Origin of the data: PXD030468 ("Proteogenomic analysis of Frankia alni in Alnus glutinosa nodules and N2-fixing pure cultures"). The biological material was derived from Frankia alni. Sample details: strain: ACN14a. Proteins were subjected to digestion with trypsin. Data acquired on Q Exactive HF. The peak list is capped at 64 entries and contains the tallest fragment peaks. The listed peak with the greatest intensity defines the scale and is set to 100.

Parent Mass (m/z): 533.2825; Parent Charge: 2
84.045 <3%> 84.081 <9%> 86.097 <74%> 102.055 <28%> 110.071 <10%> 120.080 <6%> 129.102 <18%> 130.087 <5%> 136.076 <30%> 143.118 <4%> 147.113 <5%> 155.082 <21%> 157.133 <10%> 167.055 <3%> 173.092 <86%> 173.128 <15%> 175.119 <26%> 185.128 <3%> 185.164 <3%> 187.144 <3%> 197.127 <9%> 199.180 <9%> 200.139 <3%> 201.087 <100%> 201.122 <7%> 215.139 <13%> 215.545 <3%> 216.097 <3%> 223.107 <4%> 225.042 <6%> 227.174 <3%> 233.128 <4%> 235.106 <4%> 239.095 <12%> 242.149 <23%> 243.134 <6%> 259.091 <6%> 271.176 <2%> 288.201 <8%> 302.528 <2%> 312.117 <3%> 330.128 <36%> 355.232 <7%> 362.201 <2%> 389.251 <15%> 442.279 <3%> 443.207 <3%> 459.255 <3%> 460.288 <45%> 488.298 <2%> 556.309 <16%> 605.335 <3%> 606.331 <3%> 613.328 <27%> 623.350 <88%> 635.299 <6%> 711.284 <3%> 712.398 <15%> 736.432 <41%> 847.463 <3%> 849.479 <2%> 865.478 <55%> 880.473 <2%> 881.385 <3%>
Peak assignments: 175.119: y1, 288.201: y2, 389.251: y3, 460.288: y4, 623.350: y5, 736.432: y6, 865.478: y7, 201.087: b2, 330.128: b3, 271.176: y2-17, 442.279: y4-18, 605.335: y5-18, 606.331: y5-17, 847.463: y7-18, 312.117: b3-18, 173.092: a2, 187.144: internal TL-28, 197.127: internal TL-18, 215.139: internal TL, 235.106: internal YA, 243.134: internal EL, 259.091: internal EE, 84.045: Imm-E-18, 86.097: Imm-L/I, 102.055: Imm-E, 136.076: Imm-Y
Ranking:
* AEELYATLR 99%
PTMs: none; Precursor error: +0.2 ppm; Matched intensity: 71%; Backbone bonds with an ion: 7 of 8; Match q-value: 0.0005; Taxon: Frankia alni; Precursor neutral mass: 1064.550 Da